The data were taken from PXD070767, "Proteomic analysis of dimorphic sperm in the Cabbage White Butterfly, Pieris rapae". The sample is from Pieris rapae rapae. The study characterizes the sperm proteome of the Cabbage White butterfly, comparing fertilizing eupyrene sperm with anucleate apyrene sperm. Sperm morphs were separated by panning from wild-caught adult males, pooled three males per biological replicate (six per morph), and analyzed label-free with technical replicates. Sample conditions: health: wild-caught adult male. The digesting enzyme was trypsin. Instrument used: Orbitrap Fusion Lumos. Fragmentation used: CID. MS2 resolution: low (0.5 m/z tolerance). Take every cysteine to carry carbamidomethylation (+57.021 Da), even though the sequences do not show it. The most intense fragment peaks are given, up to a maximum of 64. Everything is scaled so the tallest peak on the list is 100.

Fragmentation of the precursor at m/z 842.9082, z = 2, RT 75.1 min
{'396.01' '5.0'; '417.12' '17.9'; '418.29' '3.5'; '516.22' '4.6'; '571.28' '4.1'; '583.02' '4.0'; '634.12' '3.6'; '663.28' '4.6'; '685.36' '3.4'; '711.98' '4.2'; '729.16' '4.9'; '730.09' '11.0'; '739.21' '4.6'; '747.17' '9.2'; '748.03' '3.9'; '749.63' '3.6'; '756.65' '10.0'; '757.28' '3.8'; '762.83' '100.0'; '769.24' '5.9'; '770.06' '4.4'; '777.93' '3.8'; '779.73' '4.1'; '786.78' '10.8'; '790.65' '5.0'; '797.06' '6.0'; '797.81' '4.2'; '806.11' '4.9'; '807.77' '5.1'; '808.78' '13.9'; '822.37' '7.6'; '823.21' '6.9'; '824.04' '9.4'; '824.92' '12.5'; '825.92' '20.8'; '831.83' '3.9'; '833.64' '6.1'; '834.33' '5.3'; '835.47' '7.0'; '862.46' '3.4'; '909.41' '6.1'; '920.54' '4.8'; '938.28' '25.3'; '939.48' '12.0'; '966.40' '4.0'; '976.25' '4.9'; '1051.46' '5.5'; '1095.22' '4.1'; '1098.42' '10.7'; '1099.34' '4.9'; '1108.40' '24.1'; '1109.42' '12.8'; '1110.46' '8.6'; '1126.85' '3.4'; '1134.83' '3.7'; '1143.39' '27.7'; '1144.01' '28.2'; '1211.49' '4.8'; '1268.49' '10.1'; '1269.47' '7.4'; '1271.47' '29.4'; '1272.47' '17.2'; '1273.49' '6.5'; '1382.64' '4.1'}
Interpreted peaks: y3 417.12 | y4 516.22 | y5 663.28 | y7 938.28 | y8 1051.46 | y9 1108.40 | y10 1271.47 | y13(2+) 786.78 | b6 634.12 | b7 747.17 | b8 862.46 | b11 1268.49 | b12 1382.64 | y3+i 418.29 | b7+i 748.03 | y9+i 1109.42 | b11+i 1269.47 | y10+i 1272.47
Suggested sequence: INSVYGIDCFVNQR - 0.99
Error: -1.2 ppm; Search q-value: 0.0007; Observed mass: 1683.802 Da